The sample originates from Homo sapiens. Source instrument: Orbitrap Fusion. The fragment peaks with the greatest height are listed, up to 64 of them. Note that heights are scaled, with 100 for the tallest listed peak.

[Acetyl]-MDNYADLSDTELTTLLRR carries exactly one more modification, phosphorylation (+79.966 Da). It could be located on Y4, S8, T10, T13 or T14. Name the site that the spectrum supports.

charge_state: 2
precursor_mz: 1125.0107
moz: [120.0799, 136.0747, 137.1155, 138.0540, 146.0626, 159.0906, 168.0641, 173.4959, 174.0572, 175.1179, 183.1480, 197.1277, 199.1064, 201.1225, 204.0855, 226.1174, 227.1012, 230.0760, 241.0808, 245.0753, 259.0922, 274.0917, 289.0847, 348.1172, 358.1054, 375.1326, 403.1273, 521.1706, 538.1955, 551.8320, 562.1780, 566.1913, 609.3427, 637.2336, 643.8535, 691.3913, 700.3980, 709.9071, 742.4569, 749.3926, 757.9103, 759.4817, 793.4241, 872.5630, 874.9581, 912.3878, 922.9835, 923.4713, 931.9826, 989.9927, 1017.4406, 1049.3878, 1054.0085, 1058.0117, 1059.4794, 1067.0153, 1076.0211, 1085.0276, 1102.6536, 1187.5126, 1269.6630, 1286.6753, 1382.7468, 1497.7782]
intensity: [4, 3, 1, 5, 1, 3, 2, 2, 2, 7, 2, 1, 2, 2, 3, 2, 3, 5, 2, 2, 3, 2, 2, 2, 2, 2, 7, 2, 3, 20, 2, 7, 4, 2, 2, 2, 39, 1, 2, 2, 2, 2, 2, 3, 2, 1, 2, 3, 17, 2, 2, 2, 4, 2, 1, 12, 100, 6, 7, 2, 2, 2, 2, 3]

The modification is on S8: [Acetyl]-MDNYADLS[Phospho]DTELTTLLRR. y9(2+) at 551.8320, y10(2+) at 609.3427 and y9 at 1102.6536: consistent with S8, not with T10. b4 at 566.1913, y12(2+) at 749.3926 and y12 at 1497.7782 will fit S8 but will not fit Y4. Ion(s) y9(2+) at 551.8320, y10(2+) at 609.3427 and y9 at 1102.6536: match for S8, no match for T13.

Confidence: 99%
What each peak is: imm(Y) (136.0747) | a1 (146.0626) | b1 (174.0572) | y1 (175.1179) | internal-DN (230.0760) | b2 (289.0847) | a3 (375.1326) | b3 (403.1273) | a4 (538.1955) | y9(2+) (551.8320) | b4 (566.1913) | y10(2+) (609.3427) | b5 (637.2336) | y11-H3PO4(2+) (643.8535) | y12-H3PO4(2+) (700.3980) | y6-NH3 (742.4569) | y12(2+) (749.3926) | y13-H3PO4(2+) (757.9103) | y6 (759.4817) | y14-H3PO4(2+) (793.4241) | y7 (872.5630) | y15-H3PO4(2+) (874.9581) | y16-H3PO4(2+) (931.9826) | b9-H3PO4 (1049.3878) | parent-H3PO4(2+) (1076.0211) | y9 (1102.6536) | y12 (1497.7782)